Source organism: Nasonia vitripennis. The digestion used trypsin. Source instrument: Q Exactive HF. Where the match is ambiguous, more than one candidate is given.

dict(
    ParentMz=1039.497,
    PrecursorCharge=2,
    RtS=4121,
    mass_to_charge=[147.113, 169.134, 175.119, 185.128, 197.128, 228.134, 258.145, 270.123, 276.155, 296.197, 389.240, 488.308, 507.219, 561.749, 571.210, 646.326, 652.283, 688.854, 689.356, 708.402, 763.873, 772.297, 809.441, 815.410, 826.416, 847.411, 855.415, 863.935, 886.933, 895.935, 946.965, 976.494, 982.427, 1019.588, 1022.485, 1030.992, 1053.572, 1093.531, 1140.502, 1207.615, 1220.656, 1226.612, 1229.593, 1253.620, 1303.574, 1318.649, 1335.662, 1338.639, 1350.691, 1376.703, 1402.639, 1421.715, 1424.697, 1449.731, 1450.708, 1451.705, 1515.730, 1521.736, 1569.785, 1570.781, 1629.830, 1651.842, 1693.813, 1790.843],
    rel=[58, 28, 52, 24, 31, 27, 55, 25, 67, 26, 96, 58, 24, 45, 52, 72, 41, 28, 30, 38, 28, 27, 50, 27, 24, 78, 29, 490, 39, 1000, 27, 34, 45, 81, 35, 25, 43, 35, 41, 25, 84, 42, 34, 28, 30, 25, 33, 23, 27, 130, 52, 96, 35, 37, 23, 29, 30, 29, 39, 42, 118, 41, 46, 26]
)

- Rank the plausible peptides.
  WTPPM[+15.9949]NDGGSPITGYVIEK
Estimated confidence: 99%

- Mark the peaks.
    147.113 y1
  258.145 y2-H2O
  270.123 b2-H2O
  276.155 y2
  389.240 y3
  488.308 y4
  708.402 y6
  809.441 y7
  815.410 y16-CH4SO++
  847.411 y16++
  863.935 y17-CH4SO++
  886.933 y17-H2O++
  895.935 y17++
  1019.588 y9
  1030.992 precursor-NH3++
  1220.656 y12
  1318.649 y13-NH3
  1449.731 y14
  1693.813 y16

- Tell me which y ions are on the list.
  y1, y2, y3, y4, y6, y7, y9, y12, y14, y16 and y17.

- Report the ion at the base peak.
  You are looking at y17++ at m/z 895.935, which corresponds to the last 17 residues (PPMNDGGSPITGYVIEK), charge 2+.

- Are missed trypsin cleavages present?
  No.

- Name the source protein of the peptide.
  non-specific serine/threonine protein kinase (A0A7M7T6N7), residues 4759 to 4777 (shared; other genes: 9).